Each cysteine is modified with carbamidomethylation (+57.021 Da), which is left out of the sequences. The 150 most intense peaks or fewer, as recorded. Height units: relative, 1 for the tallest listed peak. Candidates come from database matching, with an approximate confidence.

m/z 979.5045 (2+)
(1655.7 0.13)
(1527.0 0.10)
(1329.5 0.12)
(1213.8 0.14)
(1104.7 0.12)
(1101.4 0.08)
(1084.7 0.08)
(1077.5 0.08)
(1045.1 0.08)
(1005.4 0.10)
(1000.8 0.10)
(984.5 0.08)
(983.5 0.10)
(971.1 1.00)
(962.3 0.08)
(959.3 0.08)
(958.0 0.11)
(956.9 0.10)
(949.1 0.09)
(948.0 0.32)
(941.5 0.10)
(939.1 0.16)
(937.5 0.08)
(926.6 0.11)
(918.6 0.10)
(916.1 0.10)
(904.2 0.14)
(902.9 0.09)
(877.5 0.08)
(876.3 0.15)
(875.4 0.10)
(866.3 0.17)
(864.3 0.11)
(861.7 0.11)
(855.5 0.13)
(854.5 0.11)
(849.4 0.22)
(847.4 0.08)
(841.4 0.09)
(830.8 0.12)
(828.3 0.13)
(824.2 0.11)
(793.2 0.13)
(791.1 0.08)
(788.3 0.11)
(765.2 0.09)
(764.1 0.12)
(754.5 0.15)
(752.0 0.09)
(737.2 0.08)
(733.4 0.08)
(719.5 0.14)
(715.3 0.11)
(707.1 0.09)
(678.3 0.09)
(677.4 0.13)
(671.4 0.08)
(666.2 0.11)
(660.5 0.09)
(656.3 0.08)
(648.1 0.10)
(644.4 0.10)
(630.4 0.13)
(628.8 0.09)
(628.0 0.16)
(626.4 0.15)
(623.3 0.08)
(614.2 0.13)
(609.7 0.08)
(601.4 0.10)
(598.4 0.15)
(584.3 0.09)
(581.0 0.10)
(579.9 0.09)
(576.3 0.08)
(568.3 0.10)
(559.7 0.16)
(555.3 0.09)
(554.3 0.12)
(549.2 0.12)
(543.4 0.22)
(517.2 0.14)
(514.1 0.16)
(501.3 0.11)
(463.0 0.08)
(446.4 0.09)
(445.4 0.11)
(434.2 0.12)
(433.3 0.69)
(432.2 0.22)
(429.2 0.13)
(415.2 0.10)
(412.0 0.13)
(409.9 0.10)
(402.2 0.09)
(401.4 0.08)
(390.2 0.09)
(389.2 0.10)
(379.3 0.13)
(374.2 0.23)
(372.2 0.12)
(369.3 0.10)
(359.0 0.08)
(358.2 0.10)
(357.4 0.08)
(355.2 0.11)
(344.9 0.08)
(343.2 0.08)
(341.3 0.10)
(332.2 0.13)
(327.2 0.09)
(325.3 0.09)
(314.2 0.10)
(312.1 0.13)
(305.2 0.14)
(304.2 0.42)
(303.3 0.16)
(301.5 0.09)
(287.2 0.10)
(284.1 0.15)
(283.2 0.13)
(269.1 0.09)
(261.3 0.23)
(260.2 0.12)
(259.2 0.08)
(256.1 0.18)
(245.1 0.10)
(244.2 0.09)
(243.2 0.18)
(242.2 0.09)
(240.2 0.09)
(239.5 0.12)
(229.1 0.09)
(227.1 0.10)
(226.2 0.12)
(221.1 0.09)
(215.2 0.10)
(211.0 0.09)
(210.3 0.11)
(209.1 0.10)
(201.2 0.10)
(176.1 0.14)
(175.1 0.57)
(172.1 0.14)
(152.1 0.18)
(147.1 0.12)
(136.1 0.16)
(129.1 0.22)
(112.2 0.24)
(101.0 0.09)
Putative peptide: YPIVRPQETQ[Deamidated]VVDEQR
Certainty: tentative
Lower-ranked matches: YPIVRPQETQVVDEQ[Deamidated]R, tentative
Measured neutral mass: 1956.994 Da
Annotated peaks (first sequence): 175.1 (y1), 303.3 (y2), 432.2 (y3), 1329.5 (y11), 261.3 (b2), 374.2 (b3), 854.5 (b7), 983.5 (b8), 1084.7 (b9), 1655.7 (b14), 415.2 (y3-NH3), 243.2 (b2-H2O), 601.4 (a5)

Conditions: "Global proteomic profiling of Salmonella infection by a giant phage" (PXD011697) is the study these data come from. Sample origin: Salmonella phage SPN3US. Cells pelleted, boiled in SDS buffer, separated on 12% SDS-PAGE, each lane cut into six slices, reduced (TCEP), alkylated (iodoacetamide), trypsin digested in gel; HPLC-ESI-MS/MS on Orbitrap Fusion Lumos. The sample: material: cells; medium: M9CA medium with glucose. Digestion enzyme: trypsin. Instrument of acquisition: Orbitrap Fusion Lumos. Expect fragment mass errors of up to 0.5 m/z.